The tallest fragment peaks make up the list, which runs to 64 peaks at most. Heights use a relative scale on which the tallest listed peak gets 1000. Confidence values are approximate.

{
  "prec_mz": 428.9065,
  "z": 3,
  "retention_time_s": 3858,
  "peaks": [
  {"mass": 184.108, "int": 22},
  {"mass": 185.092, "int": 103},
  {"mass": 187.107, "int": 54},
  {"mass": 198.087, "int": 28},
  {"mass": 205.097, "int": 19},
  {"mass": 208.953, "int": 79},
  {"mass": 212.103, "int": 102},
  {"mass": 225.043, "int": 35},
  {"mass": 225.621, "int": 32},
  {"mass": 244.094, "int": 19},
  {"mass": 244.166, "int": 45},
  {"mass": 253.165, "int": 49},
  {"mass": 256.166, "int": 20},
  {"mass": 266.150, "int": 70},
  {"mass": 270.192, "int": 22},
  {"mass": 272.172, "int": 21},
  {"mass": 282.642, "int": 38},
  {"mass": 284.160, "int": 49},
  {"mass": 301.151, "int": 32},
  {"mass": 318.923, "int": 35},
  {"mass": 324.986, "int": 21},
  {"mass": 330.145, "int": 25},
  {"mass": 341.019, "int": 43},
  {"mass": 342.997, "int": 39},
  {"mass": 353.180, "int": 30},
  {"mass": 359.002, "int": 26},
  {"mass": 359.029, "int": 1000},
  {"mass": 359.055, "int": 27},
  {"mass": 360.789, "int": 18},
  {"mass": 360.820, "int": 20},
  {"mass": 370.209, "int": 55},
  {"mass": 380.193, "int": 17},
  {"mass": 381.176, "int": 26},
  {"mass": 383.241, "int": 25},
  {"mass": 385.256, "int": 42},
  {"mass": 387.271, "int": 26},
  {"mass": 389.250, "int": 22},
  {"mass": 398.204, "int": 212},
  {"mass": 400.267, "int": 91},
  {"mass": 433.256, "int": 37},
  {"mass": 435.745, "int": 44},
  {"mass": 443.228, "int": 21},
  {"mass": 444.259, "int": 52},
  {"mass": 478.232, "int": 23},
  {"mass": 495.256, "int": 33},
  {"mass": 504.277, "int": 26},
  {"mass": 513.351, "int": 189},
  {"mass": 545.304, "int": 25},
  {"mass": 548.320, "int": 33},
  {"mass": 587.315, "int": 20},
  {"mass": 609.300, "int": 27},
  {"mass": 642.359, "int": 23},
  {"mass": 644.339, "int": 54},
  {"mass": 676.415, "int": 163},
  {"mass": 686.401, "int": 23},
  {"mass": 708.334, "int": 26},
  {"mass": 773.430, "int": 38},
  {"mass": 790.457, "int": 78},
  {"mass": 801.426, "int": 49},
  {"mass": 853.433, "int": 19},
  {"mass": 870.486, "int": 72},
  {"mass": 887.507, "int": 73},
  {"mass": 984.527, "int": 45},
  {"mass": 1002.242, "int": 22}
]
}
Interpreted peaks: 244.166 (y(2)); 400.267 (y(3)); 513.351 (y(4)); 676.415 (y(5)); 790.457 (y(6)); 887.507 (y(7)); 444.259 (y(7)++); 185.092 (b(2)); 284.160 (b(3)); 398.204 (b(4)); 495.256 (b(5)); 609.300 (b(6)); 383.241 (y(3)-NH3); 773.430 (y(6)-NH3); 870.486 (y(7)-NH3); 435.745 (y(7)-NH3++); 984.527 (y(8)-NH3); 266.150 (b(3)-H2O); 380.193 (b(4)-H2O); 381.176 (b(4)-NH3); 478.232 (b(5)-NH3); 256.166 (a(3)); 370.209 (a(4)); 301.151 (int SVN); 433.256 (int YIR)
Putative IDs:
- PSVNPNYIRPK (near certain)
PTMs: none | Mass error: -0.7 ppm | Intensity explained: 42% | Bond coverage: 8 of 10 | Source protein: Adenylylsulfate reductase, alpha subunit (apsA, Q8KE27) | Location: 522-532 | Taxon: Chlorobaculum tepidum

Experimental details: Source species: Chlorobaculum tepidum TLS. The sample: material: whole cell lysate; time: 40 hours post incubation. Protein cleavage by trypsin. Note that fragmentation was by HCD.